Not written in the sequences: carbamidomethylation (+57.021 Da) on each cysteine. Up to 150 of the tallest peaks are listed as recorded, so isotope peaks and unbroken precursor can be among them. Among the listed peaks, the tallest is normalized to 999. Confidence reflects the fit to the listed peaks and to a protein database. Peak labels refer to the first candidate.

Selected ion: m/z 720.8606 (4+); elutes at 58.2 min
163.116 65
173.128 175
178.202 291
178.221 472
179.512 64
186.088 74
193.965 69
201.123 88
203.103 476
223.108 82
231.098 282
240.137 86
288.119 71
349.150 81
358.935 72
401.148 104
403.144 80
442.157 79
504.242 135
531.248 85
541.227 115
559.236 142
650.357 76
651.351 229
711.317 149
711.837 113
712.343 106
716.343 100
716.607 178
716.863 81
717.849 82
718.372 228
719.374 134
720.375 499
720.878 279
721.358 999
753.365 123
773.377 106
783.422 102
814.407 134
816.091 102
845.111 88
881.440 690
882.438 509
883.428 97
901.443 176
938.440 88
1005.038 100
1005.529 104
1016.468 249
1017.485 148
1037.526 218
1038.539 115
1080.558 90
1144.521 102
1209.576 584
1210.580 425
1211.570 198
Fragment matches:
y9 1016.468
y6 651.351
precursor-NH3^4+ 716.607
y8 901.443
y7 814.407
y10 1144.521
y18^2+ 1005.038
precursor-H2O^4+ 716.343
y8-H2O 883.428
precursor-NH3^4+ 13C 716.863
b3 349.150
b2 186.088
Top hit: QGYSVEAHPKIVLGQEQDSYGGKFDK [90%]
Mass error: +1.5 ppm; Organism: Macaca mulatta; Neutral mass: 2879.413 Da; Order not fixed by the main ion series: Q1-G2, S4-H8, P9-E16, G21-K26
Probably mixed in: TEGDGVYTLNNEK, 2+, precursor 720.34. Ions: b2 231.098, b3 288.119, b4 403.144, y4 504.242, b6 559.236, y6 718.372, y7 881.440, y9 1037.526, y11 1209.576

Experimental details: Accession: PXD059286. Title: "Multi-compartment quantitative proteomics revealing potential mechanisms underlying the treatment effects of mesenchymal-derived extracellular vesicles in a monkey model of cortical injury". This one is from Macaca mulatta. Conditions of this sample: material: depleted plasma; health: cortical injury of primary motor cortex; time: 14 days after injury (before second infusion). The protease used was trypsin. Precursors were fragmented using HCD; instrument: Orbitrap Fusion Lumos.